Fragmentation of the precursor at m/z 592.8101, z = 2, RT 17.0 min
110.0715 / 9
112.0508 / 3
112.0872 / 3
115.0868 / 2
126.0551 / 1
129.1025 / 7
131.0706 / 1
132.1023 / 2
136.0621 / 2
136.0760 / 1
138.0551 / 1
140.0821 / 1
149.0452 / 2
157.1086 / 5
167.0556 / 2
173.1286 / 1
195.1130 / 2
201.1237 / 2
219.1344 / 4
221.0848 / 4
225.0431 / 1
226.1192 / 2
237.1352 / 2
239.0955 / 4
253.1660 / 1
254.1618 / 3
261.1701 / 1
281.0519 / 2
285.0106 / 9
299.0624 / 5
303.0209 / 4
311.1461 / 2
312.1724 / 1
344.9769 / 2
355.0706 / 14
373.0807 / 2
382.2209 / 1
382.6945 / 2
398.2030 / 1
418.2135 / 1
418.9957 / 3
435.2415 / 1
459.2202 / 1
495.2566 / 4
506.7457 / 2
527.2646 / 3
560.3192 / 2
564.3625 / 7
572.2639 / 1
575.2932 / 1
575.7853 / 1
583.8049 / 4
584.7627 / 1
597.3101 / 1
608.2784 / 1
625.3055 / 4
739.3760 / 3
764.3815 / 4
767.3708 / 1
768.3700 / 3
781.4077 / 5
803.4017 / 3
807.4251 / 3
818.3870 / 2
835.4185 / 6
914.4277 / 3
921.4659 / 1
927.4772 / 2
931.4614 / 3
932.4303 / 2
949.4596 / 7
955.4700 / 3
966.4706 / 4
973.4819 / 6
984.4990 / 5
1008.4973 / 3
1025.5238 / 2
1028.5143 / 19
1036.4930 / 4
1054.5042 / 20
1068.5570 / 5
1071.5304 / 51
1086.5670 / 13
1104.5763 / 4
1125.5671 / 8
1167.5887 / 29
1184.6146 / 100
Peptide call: RPQNERANSL (confidence 0.99)
Modifications: none; Theoretical neutral mass: 1183.6058 Da; Share of listed intensity explained: 39%; Cleavages seen: 7 of 9; Protein match: Phosphofurin acidic cluster sorting protein 2 (PACS2, Q86VP3); Precursor neutral mass: 1183.606 Da; Order not shown by the fragments: N4-E5, A7-N8
Explained peaks: 112.0872 imm(R-NH3), 132.1023 y1, 201.1237 y2-H2O, 219.1344 y2, 237.1352 b2-NH3, 254.1618 b2, 382.2209 b3, 382.6945 b6-NH3^2, 418.2135 b7-NH3^2, 527.2646 b9^2, 560.3192 y5, 583.8049 precursor-H2O^2, 597.3101 a5, 608.2784 b5-NH3, 625.3055 b5, 764.3815 b6-NH3, 781.4077 b6, 803.4017 y7, 835.4185 b7-NH3, 914.4277 y8-NH3, 931.4614 y8, 949.4596 b8-NH3, 1028.5143 y9, 1036.4930 b9-NH3, 1184.6146 precursor

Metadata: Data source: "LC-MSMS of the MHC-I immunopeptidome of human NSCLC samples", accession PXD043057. Sample source (organism): Homo sapiens. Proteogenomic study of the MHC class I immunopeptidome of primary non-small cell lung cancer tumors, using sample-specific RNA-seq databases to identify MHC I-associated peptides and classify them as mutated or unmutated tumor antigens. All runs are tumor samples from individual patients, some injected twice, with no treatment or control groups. No protease step here; the peptides were measured undigested. Measurements were performed with orbitrap as the instrument.